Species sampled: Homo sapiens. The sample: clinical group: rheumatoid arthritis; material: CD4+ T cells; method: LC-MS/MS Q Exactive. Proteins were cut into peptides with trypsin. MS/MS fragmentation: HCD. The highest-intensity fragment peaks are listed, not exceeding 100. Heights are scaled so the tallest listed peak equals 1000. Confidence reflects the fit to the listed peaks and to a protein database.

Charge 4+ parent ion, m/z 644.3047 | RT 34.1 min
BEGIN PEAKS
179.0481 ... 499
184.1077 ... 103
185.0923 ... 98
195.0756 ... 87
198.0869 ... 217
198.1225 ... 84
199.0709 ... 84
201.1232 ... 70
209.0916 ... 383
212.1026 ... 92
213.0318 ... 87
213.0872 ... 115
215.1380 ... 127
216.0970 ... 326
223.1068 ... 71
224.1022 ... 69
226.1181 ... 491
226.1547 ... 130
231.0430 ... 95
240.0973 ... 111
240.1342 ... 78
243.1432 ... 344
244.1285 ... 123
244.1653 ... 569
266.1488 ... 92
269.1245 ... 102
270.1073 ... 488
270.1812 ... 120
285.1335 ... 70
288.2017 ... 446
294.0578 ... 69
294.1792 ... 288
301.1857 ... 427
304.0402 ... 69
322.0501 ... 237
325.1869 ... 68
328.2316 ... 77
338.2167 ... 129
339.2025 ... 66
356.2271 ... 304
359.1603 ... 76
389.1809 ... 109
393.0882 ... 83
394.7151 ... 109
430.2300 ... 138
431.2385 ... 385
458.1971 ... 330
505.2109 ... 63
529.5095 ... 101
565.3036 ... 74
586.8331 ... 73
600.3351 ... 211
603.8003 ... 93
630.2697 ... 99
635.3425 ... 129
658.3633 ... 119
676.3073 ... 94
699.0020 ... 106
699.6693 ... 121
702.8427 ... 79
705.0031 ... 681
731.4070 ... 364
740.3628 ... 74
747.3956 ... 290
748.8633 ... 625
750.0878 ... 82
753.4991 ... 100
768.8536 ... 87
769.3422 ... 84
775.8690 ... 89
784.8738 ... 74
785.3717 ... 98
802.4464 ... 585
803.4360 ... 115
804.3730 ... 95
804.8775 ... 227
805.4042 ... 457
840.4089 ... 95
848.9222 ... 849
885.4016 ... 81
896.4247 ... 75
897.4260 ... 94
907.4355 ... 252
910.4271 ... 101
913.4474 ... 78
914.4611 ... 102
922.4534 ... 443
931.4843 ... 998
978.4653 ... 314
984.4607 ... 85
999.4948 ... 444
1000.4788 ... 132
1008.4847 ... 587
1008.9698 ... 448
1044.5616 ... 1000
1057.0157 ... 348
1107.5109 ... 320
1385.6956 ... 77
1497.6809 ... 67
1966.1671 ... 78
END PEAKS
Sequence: ASQSSPGDFSISVRHEDDVQHFK as its M+1 isotope
Reliability: probable
Bonds covered: 9 of 22; Protein's organism: Homo sapiens; Order not shown by the fragments: A1-S5, G7-D8, S12-D18, V19-Q20, F22-K23
Interpreted peaks: 269.1245 is b3-H2O; 270.1073 is b3-NH3; 294.1792 is y2; 431.2385 is y3; 658.3633 is y5; 705.0031 is y18^3; 748.8633 is y12^2; 805.4042 is y13^2; 840.4089 is y14-NH3^2; 848.9222 is y14^2; 913.4474 is y15-H2O^2; 922.4534 is y15^2; 1008.4847 is y17^2; 1057.0157 is y18^2